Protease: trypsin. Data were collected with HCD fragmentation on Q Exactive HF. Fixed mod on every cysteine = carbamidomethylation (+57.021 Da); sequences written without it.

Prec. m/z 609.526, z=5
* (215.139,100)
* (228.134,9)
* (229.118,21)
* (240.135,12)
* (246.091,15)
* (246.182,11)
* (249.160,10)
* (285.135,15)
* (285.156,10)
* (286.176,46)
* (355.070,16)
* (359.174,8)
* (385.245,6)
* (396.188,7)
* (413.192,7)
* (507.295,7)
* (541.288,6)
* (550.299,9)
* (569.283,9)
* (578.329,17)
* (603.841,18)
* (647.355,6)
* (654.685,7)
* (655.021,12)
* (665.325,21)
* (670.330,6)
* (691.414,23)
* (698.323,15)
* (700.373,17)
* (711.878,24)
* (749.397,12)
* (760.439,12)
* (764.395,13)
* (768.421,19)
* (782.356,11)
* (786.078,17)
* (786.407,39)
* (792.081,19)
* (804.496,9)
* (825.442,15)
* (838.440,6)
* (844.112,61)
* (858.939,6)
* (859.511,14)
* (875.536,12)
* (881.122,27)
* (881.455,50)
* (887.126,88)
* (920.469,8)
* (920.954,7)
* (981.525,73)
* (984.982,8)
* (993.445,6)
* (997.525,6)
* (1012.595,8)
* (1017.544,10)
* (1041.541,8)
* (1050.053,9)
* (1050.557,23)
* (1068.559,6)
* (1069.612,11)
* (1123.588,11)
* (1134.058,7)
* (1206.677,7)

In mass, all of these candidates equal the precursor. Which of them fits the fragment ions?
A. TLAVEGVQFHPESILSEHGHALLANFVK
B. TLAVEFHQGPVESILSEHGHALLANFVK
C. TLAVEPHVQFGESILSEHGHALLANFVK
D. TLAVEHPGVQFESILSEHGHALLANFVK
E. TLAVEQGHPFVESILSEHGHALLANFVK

Choice A, TLAVEGVQFHPESILSEHGHALLANFVK. Per candidate, the matched b and y ions number 24 for A, 20 for B, 18 for C, 18 for D and 18 for E.

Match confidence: 0.99
Peaks accounted for: 215.139 is b2, 228.134 is int VQ, 229.118 is int VE, 246.182 is y2, 285.135 is int FH, 285.156 is int GVQ, 286.176 is b3, 385.245 is b4, 413.192 is int QFH, 507.295 is y4, 578.329 is y5, 603.841 is y11²⁺, 654.685 is y18³⁺, 655.021 is y18³⁺ isotope, 691.414 is y6, 700.373 is y19³⁺, 711.878 is y13²⁺, 749.397 is y20³⁺, 768.421 is y14²⁺, 792.081 is y21³⁺, 804.496 is y7, 844.112 is y23³⁺, 875.536 is y8, 887.126 is y24³⁺, 981.525 is y18²⁺, 1012.595 is y9, 1041.541 is y19-NH3²⁺, 1050.053 is y19²⁺, 1050.557 is y19²⁺ isotope, 1069.612 is y10, 1123.588 is y20²⁺, 1206.677 is y11